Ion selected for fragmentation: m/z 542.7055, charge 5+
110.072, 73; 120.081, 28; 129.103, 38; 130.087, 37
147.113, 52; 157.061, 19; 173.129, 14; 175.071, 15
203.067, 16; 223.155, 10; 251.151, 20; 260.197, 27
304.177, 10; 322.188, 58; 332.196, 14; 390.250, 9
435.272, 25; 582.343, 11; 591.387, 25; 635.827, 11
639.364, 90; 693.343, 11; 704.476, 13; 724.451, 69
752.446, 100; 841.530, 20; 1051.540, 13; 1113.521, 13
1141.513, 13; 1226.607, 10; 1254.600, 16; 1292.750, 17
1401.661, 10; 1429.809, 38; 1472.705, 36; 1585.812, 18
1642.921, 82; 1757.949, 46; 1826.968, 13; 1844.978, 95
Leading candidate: ALHLFGLLSDGGVHSHINHLFALLK
P(correct): 99%
Chemical formula: C127H197N35O31
Theoretical neutral mass: 2708.4915 Da
Protein match: 2,3-bisphosphoglycerate-independent phosphoglycerate mutase (gpmI, P39773)
Position in protein: 110-134
Taxon: Bacillus subtilis
Neutral mass: 2708.491 Da
Order not fixed by the main ion series: A1-H3, G11-V13, S15-N18, F21-L23
Fragment ions:
110.072, 73 <imm(H)>; 120.081, 28 <imm(F)>; 129.103, 38 <y1-H2O>; 130.087, 37 <y1-NH3>
147.113, 52 <y1>; 157.061, 19 <none>; 173.129, 14 <none>; 175.071, 15 <int. SD-CO>
203.067, 16 <int. SD>; 223.155, 10 <int. LH-CO>; 251.151, 20 <int. LH>; 260.197, 27 <y2>
304.177, 10 <b3-H2O>; 322.188, 58 <b3>; 332.196, 14 <int. LFA>; 390.250, 9 <none>
435.272, 25 <b4>; 582.343, 11 <b5>; 591.387, 25 <y5>; 635.827, 11 <none>
639.364, 90 <b6>; 693.343, 11 <none>; 704.476, 13 <y6>; 724.451, 69 <a7>
752.446, 100 <b7>; 841.530, 20 <y7>; 1051.540, 13 <none>; 1113.521, 13 <none>
1141.513, 13 <none>; 1226.607, 10 <none>; 1254.600, 16 <none>; 1292.750, 17 <y11>
1401.661, 10 <none>; 1429.809, 38 <y12>; 1472.705, 36 <none>; 1585.812, 18 <none>
1642.921, 82 <y15>; 1757.949, 46 <y16>; 1826.968, 13 <y17-H2O>; 1844.978, 95 <y17>

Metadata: Sample organism: Bacillus subtilis subsp. subtilis str. 168. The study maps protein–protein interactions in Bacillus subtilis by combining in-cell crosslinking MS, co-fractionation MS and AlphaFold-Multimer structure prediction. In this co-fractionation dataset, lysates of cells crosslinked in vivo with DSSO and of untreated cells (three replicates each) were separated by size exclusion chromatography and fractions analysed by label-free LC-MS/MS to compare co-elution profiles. The sample: strain: 168. Protease used: trypsin. For these measurements the instrument was Q Exactive.